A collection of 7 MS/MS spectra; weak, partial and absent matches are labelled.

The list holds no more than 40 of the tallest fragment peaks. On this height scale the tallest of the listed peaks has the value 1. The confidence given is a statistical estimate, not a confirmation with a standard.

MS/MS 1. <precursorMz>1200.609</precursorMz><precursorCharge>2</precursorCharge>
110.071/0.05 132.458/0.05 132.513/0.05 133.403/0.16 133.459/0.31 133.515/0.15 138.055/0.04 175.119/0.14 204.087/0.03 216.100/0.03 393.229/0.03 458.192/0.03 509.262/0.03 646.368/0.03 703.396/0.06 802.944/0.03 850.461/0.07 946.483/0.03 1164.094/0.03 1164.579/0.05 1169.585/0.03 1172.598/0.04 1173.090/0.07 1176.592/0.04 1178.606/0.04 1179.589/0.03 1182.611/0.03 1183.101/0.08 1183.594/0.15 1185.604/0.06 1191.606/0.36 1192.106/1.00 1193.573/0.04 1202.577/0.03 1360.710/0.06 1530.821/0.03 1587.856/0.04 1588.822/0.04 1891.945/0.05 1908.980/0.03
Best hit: QSSATSSFGGLGGGSVR(me)FGPGVAFR, 0.35
Fragment annotation:
- 175.119: y_1
- 393.229: y_3
- 646.368: y_6
- 703.396: y_7
- 850.461: y_8
- 802.944: y_17(2+)
- 216.100: b_2
- 1360.710: y_14-NH3
- 1530.821: y_16-NH3
- 1587.856: y_17-NH3
- 1908.980: y_20-NH3
- 458.192: b_5-NH3
- 1191.606: p-H2O(2+)
- 1192.106: p-NH3(2+)

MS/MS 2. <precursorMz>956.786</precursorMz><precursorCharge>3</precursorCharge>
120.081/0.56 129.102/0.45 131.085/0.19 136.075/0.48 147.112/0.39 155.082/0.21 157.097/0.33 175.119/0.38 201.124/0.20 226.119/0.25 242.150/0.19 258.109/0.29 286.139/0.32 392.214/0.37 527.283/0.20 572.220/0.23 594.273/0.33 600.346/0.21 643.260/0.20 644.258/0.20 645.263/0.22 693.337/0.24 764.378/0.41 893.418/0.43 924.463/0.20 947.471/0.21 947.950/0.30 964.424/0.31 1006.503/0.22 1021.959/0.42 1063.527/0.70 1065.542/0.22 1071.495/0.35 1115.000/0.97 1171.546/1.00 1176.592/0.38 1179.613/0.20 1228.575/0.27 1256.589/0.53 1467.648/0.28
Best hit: VGEAGLLSVDC(cam)SEAGPGALGLEAVSDSGTK, carrying a sodium ion in place of a proton (+21.982 Da) at an undetermined site, 0.90
Source protein: Filamin-B (FLNB, O75369); Residues: 1148-1177
Fragment annotation:
- 147.112: y_1
- 392.214: y_4
- 594.273: y_6
- 693.337: y_7
- 764.378: y_8
- 893.418: y_9
- 1006.503: y_10
- 1063.527: y_11
- 1176.592: y_12
- 964.424: y_20(2+)
- 1021.959: y_21(2+)
- 1071.495: y_22(2+)
- 1115.000: y_23(2+)
- 1171.546: y_24(2+)
- 1256.589: y_26(2+)
- 157.097: b_2
- 286.139: b_3
- 527.283: b_6
- 1467.648: b_15
- 129.102: a_2
- 155.082: internal-GP
- 201.124: internal-LS
- 226.119: internal-AGP
- 242.150: internal-AGL
- 258.109: internal-GEA

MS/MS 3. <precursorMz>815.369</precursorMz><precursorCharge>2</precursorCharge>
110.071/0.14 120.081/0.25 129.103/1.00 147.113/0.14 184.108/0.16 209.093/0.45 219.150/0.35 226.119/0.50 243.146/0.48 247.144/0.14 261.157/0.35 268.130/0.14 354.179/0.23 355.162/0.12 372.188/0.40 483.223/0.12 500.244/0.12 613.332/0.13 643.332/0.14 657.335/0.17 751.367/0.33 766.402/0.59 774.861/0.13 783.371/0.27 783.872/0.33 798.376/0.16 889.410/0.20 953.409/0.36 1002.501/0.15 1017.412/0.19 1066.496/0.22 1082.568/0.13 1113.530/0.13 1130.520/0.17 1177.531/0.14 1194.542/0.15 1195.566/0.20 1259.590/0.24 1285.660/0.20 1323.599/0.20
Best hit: NKEQLSDM(diox)M(ox)MINK, 0.35 or NKEQLSDM(diox)MM(ox)INK, 0.30 or NKEQLSDMM(diox)M(ox)INK, 0.25
Source protein: Ras GTPase-activating-like protein IQGAP1 (IQGAP1, P46940); Residues: 941-953
Fragment annotation for the first candidate:
- 147.113: y_1
- 261.157: y_2
- 1017.412: y_8
- 243.146: b_2
- 372.188: b_3
- 500.244: b_4
- 613.332: b_5
- 129.103: y_1-H2O
- 953.409: y_8-CH4SO
- 1066.496: y_9-CH4SO
- 1323.599: y_11-CH4SO
- 226.119: b_2-NH3
- 354.179: b_3-H2O
- 355.162: b_3-NH3
- 483.223: b_4-NH3
- 783.371: p-CH4SO(2+)
- 783.872: p-CH4SO(2+) iso1

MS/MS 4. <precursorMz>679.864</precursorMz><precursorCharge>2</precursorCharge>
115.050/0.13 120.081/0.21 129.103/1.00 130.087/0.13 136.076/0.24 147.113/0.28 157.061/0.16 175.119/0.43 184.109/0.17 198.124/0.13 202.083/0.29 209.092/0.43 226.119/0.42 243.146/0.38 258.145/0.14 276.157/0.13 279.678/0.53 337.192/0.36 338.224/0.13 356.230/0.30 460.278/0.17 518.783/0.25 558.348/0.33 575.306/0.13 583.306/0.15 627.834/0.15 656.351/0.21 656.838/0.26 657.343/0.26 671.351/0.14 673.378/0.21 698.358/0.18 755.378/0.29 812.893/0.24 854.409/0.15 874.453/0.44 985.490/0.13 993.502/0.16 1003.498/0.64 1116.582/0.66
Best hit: NKLEGLEDALQ(deam)K, 0.99
Elemental formula: C58H99N15O22; Matched intensity: 47%; Order not fixed by the main ion series: N1-K2, G5-E7, A9-L10
Fragment annotation:
- 147.113: y_1
- 276.157: y_2
- 460.278: y_4
- 575.306: y_5
- 874.453: y_8
- 1003.498: y_9
- 1116.582: y_10
- 243.146: b_2
- 356.230: b_3
- 129.103: y_1-H2O
- 130.087: y_1-NH3
- 258.145: y_2-H2O
- 985.490: y_9-H2O
- 226.119: b_2-NH3
- 338.224: b_3-H2O
- 671.351: p-NH3(2+)

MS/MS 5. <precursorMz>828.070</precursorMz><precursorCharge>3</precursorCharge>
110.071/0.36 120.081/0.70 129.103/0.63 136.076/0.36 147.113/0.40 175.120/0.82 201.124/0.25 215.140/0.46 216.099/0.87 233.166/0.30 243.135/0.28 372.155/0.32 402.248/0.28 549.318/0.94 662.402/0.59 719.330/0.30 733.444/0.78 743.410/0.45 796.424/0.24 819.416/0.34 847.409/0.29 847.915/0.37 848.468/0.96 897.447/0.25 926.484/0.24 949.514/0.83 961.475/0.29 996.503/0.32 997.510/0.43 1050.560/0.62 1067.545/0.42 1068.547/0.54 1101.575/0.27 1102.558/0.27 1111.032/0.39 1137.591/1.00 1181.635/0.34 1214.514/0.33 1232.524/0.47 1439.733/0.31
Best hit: ELMGPW(diox)NKDEISTTDAIFVQR, 0.55 or ELM(diox)GPWNKDEISTTDAIFVQR, 0.25
Source protein: Plasminogen activator inhibitor 1 (SERPINE1, P05121); Residues: 104-124
Fragment annotation for the first candidate:
- 175.120: y_1
- 402.248: y_3
- 549.318: y_4
- 662.402: y_5
- 733.444: y_6
- 848.468: y_7
- 949.514: y_8
- 1050.560: y_9
- 1137.591: y_10
- 243.135: b_2
- 1232.524: b_10
- 1214.514: b_10-H2O
- 215.140: a_2
- 201.124: internal-IS
- 120.081: imm F

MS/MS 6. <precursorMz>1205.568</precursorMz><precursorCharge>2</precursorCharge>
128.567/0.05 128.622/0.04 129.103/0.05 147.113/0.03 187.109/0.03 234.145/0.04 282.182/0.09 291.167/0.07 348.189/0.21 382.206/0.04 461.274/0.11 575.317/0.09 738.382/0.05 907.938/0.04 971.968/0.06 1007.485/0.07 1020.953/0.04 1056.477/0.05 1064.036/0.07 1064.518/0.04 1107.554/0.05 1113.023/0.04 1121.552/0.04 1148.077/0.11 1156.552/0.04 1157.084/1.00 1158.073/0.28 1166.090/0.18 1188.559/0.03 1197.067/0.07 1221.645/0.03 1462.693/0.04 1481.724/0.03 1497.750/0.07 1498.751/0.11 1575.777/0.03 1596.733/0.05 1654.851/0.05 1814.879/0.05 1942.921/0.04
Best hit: VSLAGAC(cam)GVGGYGSRS(ph)LYNLGGSK, 0.40 or VSLAGAC(cam)GVGGYGS(ph)RSLYNLGGSK, 0.30
Fragment annotation for the first candidate:
- 147.113: y_1
- 234.145: y_2
- 291.167: y_3
- 348.189: y_4
- 461.274: y_5
- 575.317: y_6
- 738.382: y_7
- 187.109: b_2
- 129.103: y_1-H2O
- 1156.552: y_10-H2O
- 1497.750: y_15-H3PO4
- 282.182: b_3-H2O
- 1498.751: y_15-H3PO4 iso1

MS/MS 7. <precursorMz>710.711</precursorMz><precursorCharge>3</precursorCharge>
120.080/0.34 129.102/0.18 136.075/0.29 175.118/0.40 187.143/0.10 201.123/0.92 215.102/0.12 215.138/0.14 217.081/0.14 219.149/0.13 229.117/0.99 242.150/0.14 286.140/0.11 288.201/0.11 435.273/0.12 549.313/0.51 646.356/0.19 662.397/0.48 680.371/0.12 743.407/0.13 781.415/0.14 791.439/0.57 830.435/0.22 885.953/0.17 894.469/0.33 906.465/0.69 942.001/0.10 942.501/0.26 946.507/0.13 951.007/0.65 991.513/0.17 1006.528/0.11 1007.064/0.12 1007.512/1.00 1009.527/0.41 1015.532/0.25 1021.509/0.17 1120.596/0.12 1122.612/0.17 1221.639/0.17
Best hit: VELEAK(ac)VDALNDEINFLR, 0.80
Fragment annotation:
- 175.118: y_1
- 288.201: y_2
- 435.273: y_3
- 549.313: y_4
- 662.397: y_5
- 791.439: y_6
- 906.465: y_7
- 830.435: y_14(2+)
- 229.117: b_2
- 885.953: y_15-H2O(2+)
- 942.501: y_16-H2O(2+)
- 1007.512: y_17-NH3(2+)
- 201.123: a_2
- 215.102: internal-VD
- 242.150: internal-AK(ac)
- 286.140: internal-VDA
- 120.080: imm F

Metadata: The sample was sourced from Homo sapiens. Cells grown 72 h, crosslinked with DTBP, lysed in RIPA, cell bodies washed off, adhesion complexes scraped, acetone-precipitated, in-gel trypsin digested; nanoLC-MS/MS (UltiMate 3000, Q Exactive HF, 60 min gradient), Mascot/Scaffold spectral counting. The sample: material: integrin adhesion complexes from keratinocytes; time: 72 h culture; extract: DTBP-crosslinked integrin adhesion complex isolation, in-gel trypsin digestion. Proteolysis was carried out with trypsin. For these measurements the instrument was Q Exactive HF.